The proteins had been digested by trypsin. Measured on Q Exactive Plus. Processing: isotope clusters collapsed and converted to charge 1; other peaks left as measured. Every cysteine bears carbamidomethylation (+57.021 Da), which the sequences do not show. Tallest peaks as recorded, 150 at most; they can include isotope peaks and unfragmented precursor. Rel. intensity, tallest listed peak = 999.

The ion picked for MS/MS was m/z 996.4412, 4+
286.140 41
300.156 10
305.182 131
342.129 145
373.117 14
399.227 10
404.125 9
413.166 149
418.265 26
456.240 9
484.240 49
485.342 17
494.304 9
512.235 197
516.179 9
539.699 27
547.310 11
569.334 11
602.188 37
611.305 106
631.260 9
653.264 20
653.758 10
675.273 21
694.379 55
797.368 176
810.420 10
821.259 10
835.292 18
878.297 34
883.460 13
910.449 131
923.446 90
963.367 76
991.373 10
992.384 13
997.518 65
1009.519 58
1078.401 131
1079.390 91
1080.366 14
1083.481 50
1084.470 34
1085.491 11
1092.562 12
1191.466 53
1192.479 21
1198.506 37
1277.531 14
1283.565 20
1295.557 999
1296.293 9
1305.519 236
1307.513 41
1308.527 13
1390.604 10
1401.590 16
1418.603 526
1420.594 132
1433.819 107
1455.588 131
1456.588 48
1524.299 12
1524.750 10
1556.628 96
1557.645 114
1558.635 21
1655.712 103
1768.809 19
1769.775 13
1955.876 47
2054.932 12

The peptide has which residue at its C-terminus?
Lysine, symbol K.

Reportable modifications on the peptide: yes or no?
No, none to report.

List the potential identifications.
KECQECGADINIPEDAVVGEIVTCPDCGGDFEIASK (prob. 0.99)

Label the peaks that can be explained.
1295.557 y12+, 1418.603 b12+, 1305.519 b11+, 512.235 int. PEDAV, 413.166 int. PEDA, 342.129 int. PED, 1078.401 b9+, 1455.588 y13+, 305.182 y3+, 611.305 int. PEDAVV, 1655.712 y15+, 1556.628 y14+, 923.446 y9+, 963.367 b8+, 694.379 y6+, 1191.466 b10+, 1083.481 y10+, 1456.588 y13+ iso1, 286.140 int. DAV, 1198.506 y11+, 602.188 int. PDCGGD, 539.699 b9++, 418.265 y4+, 675.273 b5+, 1192.479 b10+ iso1, 653.264 b11++, 1768.809 y16+, 1401.590 b12-NH3+, 1277.531 a11+, 373.117 int. CPD, 547.310 y5+, 300.156 int. ADI, 1390.604 a12+, 399.227 int. VGEI, 404.125 int. CGAD